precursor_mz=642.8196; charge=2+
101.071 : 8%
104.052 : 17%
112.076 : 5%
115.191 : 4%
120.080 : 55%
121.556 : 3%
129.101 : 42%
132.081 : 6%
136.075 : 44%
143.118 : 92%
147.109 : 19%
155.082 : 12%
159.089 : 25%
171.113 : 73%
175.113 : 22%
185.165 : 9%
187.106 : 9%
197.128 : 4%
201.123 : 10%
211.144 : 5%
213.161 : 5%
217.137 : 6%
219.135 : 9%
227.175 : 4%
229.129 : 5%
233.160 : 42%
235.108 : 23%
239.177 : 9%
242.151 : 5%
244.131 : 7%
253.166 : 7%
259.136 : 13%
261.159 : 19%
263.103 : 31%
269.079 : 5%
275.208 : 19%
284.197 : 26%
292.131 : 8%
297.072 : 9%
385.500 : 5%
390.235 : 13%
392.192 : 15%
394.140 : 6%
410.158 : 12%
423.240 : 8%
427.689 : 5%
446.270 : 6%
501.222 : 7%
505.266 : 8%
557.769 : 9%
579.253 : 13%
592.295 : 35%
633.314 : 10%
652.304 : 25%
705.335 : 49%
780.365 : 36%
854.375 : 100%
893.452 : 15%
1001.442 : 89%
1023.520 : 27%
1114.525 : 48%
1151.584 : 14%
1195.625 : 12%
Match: AVLFC(+45.99)LSDDKK (0.99)
Molecular formula: C56H93N13O17S2
Precursor mass error: -0.6 ppm
Bonds covered: 7 of 10
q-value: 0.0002
Residues whose order the peaks leave open: A1-V2, C5-L6
What each peak is:
  120.08 imm. F
  129.10 y(1)-H2O+
  143.12 a(2)+
  171.11 b(2)+
  185.17 int VL-CO
  201.12 int LS
  213.16 int VL
  244.13 int DK
  261.16 int LF
  269.08 int FC(+45.99)-CO
  275.21 y(2)+
  284.20 b(3)+
  297.07 int FC(+45.99)
  390.24 y(3)+
  410.16 int LFC(+45.99)
  427.69 y(7)++
  501.22 y(8)++
  505.27 y(4)+
  557.77 y(9)++
  592.30 y(5)+
  854.38 y(7)+
  1001.44 y(8)+
  1114.53 y(9)+
Likely also present: DFMIQGGDFTR (2+), giving b(2)+ 263.10, b(3)+ 394.14, y(6)+ 652.30, y(7)+ 780.37, y(8)+ 893.45

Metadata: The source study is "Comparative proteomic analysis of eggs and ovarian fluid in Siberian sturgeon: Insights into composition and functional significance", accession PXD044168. Organism(s): Acipenser baerii. Proteins were cut into peptides with trypsin. The experiment used Orbitrap Exploris 480 as its mass spectrometer.